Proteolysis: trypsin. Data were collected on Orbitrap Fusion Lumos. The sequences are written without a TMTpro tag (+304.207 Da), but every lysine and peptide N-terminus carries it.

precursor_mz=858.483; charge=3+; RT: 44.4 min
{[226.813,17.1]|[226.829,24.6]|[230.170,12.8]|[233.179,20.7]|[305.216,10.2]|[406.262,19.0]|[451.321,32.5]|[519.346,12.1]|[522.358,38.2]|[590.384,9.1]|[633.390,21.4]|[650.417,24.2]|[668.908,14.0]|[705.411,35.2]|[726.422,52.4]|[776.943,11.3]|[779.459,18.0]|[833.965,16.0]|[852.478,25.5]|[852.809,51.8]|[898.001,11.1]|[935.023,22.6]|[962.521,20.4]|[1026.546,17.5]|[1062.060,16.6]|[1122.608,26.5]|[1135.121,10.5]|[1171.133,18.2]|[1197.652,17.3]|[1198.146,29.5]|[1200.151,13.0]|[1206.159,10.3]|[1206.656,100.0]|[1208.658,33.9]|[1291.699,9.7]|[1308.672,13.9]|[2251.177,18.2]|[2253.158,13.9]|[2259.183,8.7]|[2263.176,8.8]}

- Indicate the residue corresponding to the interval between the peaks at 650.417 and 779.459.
  Subtraction gives 129.042, which matches the residue mass of glutamate (E) (129.043).

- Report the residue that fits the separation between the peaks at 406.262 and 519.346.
  Gap: 113.084 | Match: leucine or isoleucine (L/I) | Residue mass: 113.084

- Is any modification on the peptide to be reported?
  No.

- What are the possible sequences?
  {"TIADKQADTNQEQAK": "99%"}

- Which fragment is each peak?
  305.216 cleaved tag, 406.262 b1, 451.321 y1, 519.346 b2, 522.358 y2, 590.384 b3, 633.390 b6(2+), 650.417 y3, 668.908 b7(2+), 705.411 b4, 726.422 b8(2+), 776.943 b9(2+), 779.459 y4, 833.965 b10(2+), 852.478 p-H2O(3+), 852.809 p-NH3(3+), 898.001 b11(2+), 935.023 y11(2+), 962.521 b12(2+), 1026.546 b13(2+), 1062.060 b14(2+), 1122.608 y7, 1308.672 y9